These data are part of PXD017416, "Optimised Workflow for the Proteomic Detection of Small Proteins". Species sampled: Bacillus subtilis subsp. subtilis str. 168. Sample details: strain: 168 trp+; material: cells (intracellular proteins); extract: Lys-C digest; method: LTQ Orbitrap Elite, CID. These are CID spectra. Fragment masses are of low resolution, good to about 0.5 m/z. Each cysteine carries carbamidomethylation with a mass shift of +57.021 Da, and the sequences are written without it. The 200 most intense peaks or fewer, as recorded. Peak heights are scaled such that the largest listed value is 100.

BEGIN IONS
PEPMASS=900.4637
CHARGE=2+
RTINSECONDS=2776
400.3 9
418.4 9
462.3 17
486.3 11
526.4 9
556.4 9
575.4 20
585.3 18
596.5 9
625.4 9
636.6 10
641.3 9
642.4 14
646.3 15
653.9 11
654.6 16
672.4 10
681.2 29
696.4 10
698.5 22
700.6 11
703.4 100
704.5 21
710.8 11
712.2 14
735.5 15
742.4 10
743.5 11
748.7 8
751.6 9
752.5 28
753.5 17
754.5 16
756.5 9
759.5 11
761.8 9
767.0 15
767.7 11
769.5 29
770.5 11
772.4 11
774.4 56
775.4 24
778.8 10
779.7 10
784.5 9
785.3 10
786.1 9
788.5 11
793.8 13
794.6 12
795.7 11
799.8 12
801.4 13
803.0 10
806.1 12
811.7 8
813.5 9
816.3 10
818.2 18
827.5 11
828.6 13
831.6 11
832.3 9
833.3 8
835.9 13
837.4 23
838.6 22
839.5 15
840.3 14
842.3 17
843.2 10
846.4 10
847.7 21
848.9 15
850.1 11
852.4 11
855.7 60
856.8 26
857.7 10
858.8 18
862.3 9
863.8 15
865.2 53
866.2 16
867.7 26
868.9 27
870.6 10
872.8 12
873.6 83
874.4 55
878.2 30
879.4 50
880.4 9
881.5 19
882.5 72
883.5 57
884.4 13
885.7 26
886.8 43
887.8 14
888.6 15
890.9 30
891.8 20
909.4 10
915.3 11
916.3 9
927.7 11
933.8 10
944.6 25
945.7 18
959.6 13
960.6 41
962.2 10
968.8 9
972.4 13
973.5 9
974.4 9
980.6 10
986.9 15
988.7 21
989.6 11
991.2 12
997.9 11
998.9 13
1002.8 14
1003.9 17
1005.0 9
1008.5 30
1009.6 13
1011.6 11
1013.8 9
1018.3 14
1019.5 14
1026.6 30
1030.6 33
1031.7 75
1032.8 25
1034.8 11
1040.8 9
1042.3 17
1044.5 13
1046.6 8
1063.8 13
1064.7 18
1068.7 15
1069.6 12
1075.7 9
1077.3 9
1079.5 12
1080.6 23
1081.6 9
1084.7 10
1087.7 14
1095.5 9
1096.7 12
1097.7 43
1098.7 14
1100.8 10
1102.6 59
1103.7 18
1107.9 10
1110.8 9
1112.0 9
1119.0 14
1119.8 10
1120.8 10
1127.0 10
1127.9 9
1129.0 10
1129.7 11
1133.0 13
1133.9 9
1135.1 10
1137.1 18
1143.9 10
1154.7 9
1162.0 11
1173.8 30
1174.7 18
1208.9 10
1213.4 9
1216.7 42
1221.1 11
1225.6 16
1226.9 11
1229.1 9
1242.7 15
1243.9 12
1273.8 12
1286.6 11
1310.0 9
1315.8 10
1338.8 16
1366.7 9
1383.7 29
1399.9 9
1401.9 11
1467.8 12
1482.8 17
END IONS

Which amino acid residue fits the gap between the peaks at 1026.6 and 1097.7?
The residue matching the gap of 71.1 is alanine (A), residue mass 71.0.

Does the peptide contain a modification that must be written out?
Nope.

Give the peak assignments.
462.3: y4
575.4: y5
698.5: b7
703.4: y7
704.5: y7 13C
769.5: b8
770.5: b8 13C
774.4: y8
775.4: y8 13C
873.6: y9
944.6: y10
945.7: y10 13C
1026.6: b11
1031.7: y11
1032.8: y11 13C
1097.7: b12
1098.7: b12 13C
1102.6: y12
1103.7: y12 13C
1154.7: b13
1338.8: b15
1401.9: y15
1467.8: b16

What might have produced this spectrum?
NVNADLAASAVAGALEADK [99%]

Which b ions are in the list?
b7, b8, b11, b12, b13, b15 and b16.

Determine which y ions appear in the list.
y4, y5, y7, y8, y9, y10, y11, y12 and y15.

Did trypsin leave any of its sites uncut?
No, none.

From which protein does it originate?
Acetylglutamate kinase (argB, P68729), residues 156 to 174.